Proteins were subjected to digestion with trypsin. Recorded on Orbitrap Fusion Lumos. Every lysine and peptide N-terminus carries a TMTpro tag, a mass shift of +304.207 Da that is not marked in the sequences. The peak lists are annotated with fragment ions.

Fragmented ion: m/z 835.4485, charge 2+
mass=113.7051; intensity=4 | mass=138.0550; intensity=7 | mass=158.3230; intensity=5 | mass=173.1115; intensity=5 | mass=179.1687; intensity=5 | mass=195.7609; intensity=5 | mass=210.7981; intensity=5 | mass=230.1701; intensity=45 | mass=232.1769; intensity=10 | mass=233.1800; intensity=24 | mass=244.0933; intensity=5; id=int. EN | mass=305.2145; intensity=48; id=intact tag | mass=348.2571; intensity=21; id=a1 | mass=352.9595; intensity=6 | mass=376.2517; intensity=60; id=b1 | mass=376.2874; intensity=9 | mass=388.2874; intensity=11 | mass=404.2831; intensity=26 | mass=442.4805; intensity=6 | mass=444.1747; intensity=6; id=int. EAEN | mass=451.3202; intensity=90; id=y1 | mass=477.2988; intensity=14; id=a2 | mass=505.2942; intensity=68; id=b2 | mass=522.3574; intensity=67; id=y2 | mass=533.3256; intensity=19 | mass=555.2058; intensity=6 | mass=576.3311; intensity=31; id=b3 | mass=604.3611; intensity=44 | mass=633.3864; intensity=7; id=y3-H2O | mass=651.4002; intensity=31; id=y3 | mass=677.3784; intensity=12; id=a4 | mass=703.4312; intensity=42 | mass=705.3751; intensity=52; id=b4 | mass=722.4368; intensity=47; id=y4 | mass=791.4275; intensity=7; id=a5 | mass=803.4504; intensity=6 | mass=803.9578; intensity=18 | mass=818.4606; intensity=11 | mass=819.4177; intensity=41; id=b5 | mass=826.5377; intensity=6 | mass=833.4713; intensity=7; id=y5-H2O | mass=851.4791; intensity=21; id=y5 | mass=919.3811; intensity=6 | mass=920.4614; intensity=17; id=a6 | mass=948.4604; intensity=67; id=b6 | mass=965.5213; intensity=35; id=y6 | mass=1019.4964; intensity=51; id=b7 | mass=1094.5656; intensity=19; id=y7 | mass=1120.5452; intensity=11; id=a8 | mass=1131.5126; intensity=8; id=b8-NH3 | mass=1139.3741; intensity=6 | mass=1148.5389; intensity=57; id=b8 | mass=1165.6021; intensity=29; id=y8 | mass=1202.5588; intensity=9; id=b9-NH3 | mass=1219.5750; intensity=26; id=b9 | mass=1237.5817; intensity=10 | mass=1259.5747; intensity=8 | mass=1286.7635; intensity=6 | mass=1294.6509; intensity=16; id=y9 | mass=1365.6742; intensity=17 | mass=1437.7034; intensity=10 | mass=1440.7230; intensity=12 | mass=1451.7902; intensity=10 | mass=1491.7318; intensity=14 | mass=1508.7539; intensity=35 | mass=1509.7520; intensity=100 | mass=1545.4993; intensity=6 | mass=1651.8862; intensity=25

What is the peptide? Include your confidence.
AEAENEAEAK
Est. probability: 0.99

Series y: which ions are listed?
y1, y2, y3, y4, y5, y6, y7, y8 and y9.

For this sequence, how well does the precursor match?
The expected m/z is 835.4481, making the error +0.5 ppm.